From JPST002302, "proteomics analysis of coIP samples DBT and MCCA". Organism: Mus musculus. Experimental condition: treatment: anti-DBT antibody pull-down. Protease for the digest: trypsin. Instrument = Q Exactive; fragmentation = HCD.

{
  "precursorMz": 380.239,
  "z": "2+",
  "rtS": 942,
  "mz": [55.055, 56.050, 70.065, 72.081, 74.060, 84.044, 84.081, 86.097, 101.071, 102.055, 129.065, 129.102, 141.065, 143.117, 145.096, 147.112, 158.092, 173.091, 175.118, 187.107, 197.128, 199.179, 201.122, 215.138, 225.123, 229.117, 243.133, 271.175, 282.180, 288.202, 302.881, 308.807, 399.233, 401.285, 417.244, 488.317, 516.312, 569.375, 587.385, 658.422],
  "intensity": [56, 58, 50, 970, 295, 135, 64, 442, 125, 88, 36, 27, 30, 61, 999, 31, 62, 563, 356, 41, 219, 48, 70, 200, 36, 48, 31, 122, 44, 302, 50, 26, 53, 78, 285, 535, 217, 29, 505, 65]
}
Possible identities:
* TAVSLLR (prob. 99%)
Modifications: none; Calculated mass: 758.4650 Da; Share of listed intensity explained: 73%; Cleavages seen: 6 of 6
Labelled peaks: 175.12 = y1, 288.20 = y2, 401.29 = y3, 488.32 = y4, 587.39 = y5, 658.42 = y6, 173.09 = b2, 158.09 = y1-NH3, 271.18 = y2-NH3, 569.38 = y5-H2O, 74.06 = a1, 145.10 = a2, 187.11 = int VS, 201.12 = int SL, 72.08 = immonium V, 86.10 = immonium L/I